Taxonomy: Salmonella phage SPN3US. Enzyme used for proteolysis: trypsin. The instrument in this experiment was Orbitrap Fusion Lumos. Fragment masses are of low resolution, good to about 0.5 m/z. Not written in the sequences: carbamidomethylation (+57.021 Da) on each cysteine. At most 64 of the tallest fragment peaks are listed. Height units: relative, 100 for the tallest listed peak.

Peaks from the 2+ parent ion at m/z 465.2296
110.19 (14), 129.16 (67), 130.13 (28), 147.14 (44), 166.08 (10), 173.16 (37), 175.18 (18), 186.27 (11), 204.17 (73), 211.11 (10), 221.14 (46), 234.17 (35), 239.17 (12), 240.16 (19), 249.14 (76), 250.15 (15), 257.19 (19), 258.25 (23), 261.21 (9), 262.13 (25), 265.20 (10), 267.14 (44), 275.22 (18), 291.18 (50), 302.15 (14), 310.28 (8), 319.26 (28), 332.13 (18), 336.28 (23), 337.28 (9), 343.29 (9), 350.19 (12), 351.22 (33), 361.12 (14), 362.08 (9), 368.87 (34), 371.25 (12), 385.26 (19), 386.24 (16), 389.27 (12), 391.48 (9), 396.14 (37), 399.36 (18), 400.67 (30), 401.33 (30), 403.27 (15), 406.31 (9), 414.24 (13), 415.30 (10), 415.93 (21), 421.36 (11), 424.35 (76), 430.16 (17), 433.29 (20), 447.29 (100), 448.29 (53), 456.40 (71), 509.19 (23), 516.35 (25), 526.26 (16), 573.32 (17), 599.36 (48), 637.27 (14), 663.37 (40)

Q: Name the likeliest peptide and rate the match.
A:
1) EHM[Oxidation]LQQK: high, 99%

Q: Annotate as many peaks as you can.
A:
110.19: imm. H
129.16: y1-H2O
147.14: y1
239.17: a2
249.14: b2-H2O
257.19: y2-H2O
267.14: b2
275.22: y2
385.26: y3-H2O
396.14: b3-H2O
403.27: y3
414.24: b3
456.40: precursor-H2O++
509.19: b4-H2O
516.35: y4
637.27: b5-H2O
663.37: y5

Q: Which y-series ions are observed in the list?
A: y1, y2, y3, y4 and y5.

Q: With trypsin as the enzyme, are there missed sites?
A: No, none.